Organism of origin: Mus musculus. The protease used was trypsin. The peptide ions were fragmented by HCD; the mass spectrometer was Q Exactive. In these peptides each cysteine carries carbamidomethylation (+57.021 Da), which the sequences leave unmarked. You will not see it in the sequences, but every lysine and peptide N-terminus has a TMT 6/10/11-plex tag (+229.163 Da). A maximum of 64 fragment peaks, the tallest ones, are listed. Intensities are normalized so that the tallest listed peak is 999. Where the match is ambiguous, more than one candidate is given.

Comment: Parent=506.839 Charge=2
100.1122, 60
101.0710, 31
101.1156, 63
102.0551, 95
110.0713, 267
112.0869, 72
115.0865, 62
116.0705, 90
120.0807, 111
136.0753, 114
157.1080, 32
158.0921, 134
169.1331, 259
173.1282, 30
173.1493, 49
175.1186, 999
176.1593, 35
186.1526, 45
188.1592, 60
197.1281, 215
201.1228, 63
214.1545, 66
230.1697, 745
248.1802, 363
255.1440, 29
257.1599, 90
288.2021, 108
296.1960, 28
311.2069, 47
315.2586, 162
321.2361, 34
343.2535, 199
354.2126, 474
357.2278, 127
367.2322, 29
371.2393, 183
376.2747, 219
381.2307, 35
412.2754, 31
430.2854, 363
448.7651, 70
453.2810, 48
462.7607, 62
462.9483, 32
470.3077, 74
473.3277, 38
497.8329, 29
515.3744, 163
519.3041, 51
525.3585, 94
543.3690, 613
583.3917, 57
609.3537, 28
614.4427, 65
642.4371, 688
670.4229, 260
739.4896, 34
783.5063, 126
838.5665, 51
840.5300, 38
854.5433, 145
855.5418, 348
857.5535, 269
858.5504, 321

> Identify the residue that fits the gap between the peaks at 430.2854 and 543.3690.
For a gap of 113.0836, the match is leucine or isoleucine (L/I), with residue mass 113.0841.

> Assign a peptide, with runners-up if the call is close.
LSIVPVR
Certainty: confident
Alternative assignments: n/a

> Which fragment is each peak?
y(1) (175.1186); y(3) (371.2393); y(4) (470.3077); y(5) (583.3917); y(6) (670.4229); b(1) (343.2535); b(2) (430.2854); b(3) (543.3690); b(4) (642.4371); b(5) (739.4896); y(1)-H2O (157.1080); y(1)-NH3 (158.0921); y(2)-NH3 (257.1599); y(3)-NH3 (354.2126); y(4)-NH3 (453.2810); b(2)-H2O (412.2754); b(3)-H2O (525.3585); a(1) (315.2586); a(3) (515.3744); a(4) (614.4427); prec-H2O(2+) (497.8329); int VP-CO (169.1331); int SI-CO (173.1282); int VP (197.1281); int SI (201.1228); int VPV (296.1960); R-NH3 immonium (112.0869); intact tag (230.1697)

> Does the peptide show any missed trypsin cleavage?
No missed cleavages.

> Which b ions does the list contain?
b1, b2, b3, b4 and b5.